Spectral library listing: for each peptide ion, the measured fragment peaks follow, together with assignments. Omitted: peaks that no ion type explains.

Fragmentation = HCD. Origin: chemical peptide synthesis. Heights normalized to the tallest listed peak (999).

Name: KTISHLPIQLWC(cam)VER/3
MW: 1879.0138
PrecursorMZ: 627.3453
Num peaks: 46
110.0714 110 immonium H
159.0916 197 immonium W
175.1188 225 y1
183.1491 423 int(LP-CO)
211.1440 171 int(LP)
214.1546 44 int(IQ-CO)
225.0986 103 int(SH)
242.1500 56 int(IQ)
251.1497 78 int(HL)
284.1663 96 b5 2+
304.1609 64 y2
320.1716 58 int(ISH-H2O)
338.1817 243 int(ISH)
339.2031 244 int(PIQ)
340.7081 84 b6 2+
366.6598 69 y5-NH3 2+
389.2347 206 b7 2+
403.2298 150 y3
445.7762 140 b8 2+
451.2659 84 int(ISHL)
452.2848 84 int(LPIQ)
486.7384 122 y7-H2O 2+
487.2328 61 y7-NH3 2+
501.2943 121 b9-NH3 2+
509.8055 204 b9 2+
546.2325 59 y4-NH3
549.3137 104 b5-H2O
563.2601 643 y4
566.3504 95 b10 2+
567.3247 334 b5
592.3007 76 y9-NH3 2+
600.8127 130 y9 2+
652.4143 129 a6
662.3997 156 b6-H2O
680.4087 512 b6
749.3395 999 y5
862.4218 726 y6
876.4692 44 y14 2+
890.5405 132 b8
973.4551 156 y7-NH3
990.4810 577 y7
1018.6032 75 b9
1103.5562 95 y8
1131.6904 44 b10
1183.6018 49 y9-NH3
1200.6193 460 y9
Probability correct: 0.99

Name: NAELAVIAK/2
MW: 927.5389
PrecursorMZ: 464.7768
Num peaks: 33
102.0551 42 immonium E
129.1024 222 y1-H2O
130.0864 83 y1-NH3
147.1129 246 y1
158.0925 999 a2
169.0610 150 b2-NH3
171.1129 53 int(AV)
173.0922 99 int(AE-CO)
185.1283 93 int(LA)
185.1649 82 int(VI-CO)
186.0874 648 b2
200.1395 77 y2-H2O
201.0863 119 int(AE)
213.1592 51 int(VI)
215.1393 102 int(EL-CO)
218.1499 520 y2
243.1341 97 int(EL)
284.1969 342 int(LAV)
296.1597 70 int(AEL-H2O)
298.1029 124 b3-NH3
314.1705 246 int(AEL)
315.1301 345 b3
331.2338 606 y3
355.2342 130 int(AVIA)
385.2072 43 int(AELA)
397.2818 52 int(LAVI)
430.3016 280 y4
499.2486 43 b5
501.3398 531 y5
614.4240 578 y6
725.4581 156 y7-H2O
743.4658 501 y7
814.5070 82 y8
Probability correct: 0.99

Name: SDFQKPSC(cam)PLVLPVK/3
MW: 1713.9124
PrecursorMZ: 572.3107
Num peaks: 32
120.0809 785 immonium F
129.1023 471 y1-H2O
130.0864 113 y1-NH3
133.0431 140 immonium C(cam)
147.1128 269 y1
169.1336 126 int(PV-CO)
175.0713 322 a2
183.1491 196 int(PL-CO)
197.1284 136 int(PV)
203.0660 417 b2
211.1436 181 int(PL)
276.1337 334 int(FQ)
310.2119 244 int(PLV)
327.1109 96 int(PSC(cam)-H2O)
343.2335 999 y3
345.1221 127 int(PSC(cam))
350.1330 94 b3
383.2650 346 y7 2+
423.2953 116 int(PLVL)
456.3179 349 y4
473.2173 116 int(KPSC(cam))
478.1943 81 b4
555.3903 385 y5
619.3662 225 y11 2+
668.4711 185 y6
674.8876 135 y12-NH3 2+
756.9320 71 y13 2+
757.4331 73 y13 2+ isotope
765.5232 712 y7
790.3763 63 b7
950.3994 126 b8
1109.6407 377 y10
Probability correct: 0.99

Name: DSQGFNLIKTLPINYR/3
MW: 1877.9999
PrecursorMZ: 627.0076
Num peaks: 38
101.0711 15 immonium Q
120.0808 25 immonium F
136.0757 16 immonium Y
175.0714 92 a2
185.0557 30 b2-H2O
203.0662 71 b2
313.1142 58 b3-H2O
331.1248 20 b3
331.6846 154 y5 2+
388.1461 19 b4
432.2238 28 int(GFNL)
452.2252 30 y3
502.7987 34 y8 2+
543.7825 78 b10-H2O 2+
552.7877 60 b10 2+
559.3412 16 y9 2+
565.3101 33 y4
600.3253 22 b11-H2O 2+
615.8832 16 y10 2+
662.3619 999 y5
672.9044 63 y11 2+
746.4379 57 y12 2+
746.9388 58 y12 2+ isotope
762.3419 25 b7
766.4419 15 y13-NH3 2+
774.9487 472 y13 2+
829.9740 23 y14-H2O 2+
830.4667 100 y14-NH3 2+
838.9780 142 y14 2+
857.4117 16 b8-H2O
858.4028 18 b8-NH3
875.4248 42 b8
876.4999 74 y7
1004.5928 44 y8
1086.5573 62 b10-H2O
1104.5679 94 b10
1117.6791 15 y9
1217.6492 20 b11
Probability correct: 0.99

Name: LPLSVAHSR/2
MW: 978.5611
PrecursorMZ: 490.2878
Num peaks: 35
158.0925 16 y1-NH3
175.1191 44 y1
183.1492 506 a2
201.1230 16 int(LS)
211.1441 411 b2
262.1510 51 y2
280.1656 41 int(PLS-H2O)
285.1614 16 y5 2+
298.1761 86 int(PLS)
306.2170 15 b3-H2O
319.6720 23 y6-H2O 2+
324.2283 37 b3
328.6774 73 y6 2+
376.2163 11 y7-H2O 2+
382.1850 14 y3-NH3
385.2195 100 y7 2+
393.2497 31 b4-H2O
397.2456 21 int(PLSV)
399.2099 113 y3
411.2603 34 b4
424.7404 132 y8-H2O 2+
433.7455 999 y8 2+
453.2214 13 y4-NH3
468.2816 14 int(PLSVA)
470.2469 294 y4
481.2849 29 precursor-H2O 2+
492.3182 14 b5-H2O
569.3156 195 y5
638.3376 32 y6-H2O
639.3250 33 y6-NH3
656.3472 928 y6
751.4229 19 y7-H2O
752.4114 24 y7-NH3
769.4317 561 y7
866.4850 160 y8
Probability correct: 0.99